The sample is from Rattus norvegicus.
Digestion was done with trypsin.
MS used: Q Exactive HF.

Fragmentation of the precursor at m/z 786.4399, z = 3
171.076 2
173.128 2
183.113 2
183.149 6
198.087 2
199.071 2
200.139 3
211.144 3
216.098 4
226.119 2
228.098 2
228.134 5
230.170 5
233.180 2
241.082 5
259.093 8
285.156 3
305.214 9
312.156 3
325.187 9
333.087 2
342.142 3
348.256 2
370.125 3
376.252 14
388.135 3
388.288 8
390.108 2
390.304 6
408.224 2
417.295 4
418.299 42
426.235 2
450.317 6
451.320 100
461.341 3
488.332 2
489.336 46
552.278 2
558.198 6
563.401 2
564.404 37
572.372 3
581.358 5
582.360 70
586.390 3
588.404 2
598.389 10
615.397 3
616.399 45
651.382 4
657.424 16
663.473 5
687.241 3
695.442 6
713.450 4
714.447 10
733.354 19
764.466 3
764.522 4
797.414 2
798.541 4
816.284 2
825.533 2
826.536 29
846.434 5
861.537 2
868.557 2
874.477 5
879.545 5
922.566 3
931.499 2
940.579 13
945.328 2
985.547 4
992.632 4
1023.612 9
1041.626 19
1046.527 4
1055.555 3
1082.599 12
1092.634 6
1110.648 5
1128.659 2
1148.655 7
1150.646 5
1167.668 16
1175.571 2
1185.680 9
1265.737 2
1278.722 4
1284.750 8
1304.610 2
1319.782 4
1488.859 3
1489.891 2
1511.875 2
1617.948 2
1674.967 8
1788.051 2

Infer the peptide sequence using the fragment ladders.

The neutral mass of the precursor (m/z 786.4399, 3+) is 2356.298 Da.

y ions in order from the C-terminus, measured from water plus a proton (19.018):
y1 451.320: +432.302 = K(+304.21)
y2 582.360: +131.040 = M
y3 733.354: +150.994 = C(+47.98)
y4 846.434: +113.080 = L/I
Subtract the last y ion from the whole peptide (MH+): 1510.87 = an unassigned stretch

b-ion ladder, read starting at the N-terminus, from a single proton (1.007):
b1 418.299: +417.292 = L/I with the terminal +304.21
b3 616.399: +198.100 = a gap, perhaps P + T
b4 713.450: +97.051 = P
b5 826.536: +113.086 = L/I
b6 940.579: +114.043 = N
b7 1041.626: +101.047 = T
b8 1128.659: +87.033 = S
b9 1185.680: +57.021 = G
b10 1284.750: +99.070 = V
b12 1511.875: +227.125 = a gap, perhaps A + R, or L/I + N, or Q + V

These steps get as far as [+304.2071]-L<198.100>PLNTSGV<227.125>LC[+47.9847]MK[+304.2071], leaving the gaps open. L is written for L/I.

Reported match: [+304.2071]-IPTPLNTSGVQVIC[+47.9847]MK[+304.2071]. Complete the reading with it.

PT weighs 198.100, for the gap of 198.100.
QV weighs 227.127, for the gap of 227.125.
The whole peptide comes to 2356.299 Da, against 2356.298 measured.

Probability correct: 0.90
Fragment ions: {"int(PL-CO)": 183.149, "int(NT-H2O)": 198.087, "int(LN-CO)": 200.139, "int(PL)": 211.144, "int(NT)": 216.098, "int(LN)": 228.134, "int(GVQ)": 285.156, "tag ion": 305.214, "int(PLN)": 325.187, "a1": 390.304, "b1": 418.299, "int(TPLN)": 426.235, "y1": 451.320, "y2": 582.360, "a3": 588.404, "b3-H2O": 598.389, "b3": 616.399, "b4-H2O": 695.442, "b4": 713.450, "y3": 733.354, "a5": 798.541, "b5": 826.536, "y4": 846.434, "b6-H2O": 922.566, "b6": 940.579, "b7-H2O": 1023.612, "b7": 1041.626, "b8-H2O": 1110.648, "b8": 1128.659, "b9-H2O": 1167.668, "b9": 1185.680, "b10": 1284.750, "b12": 1511.875}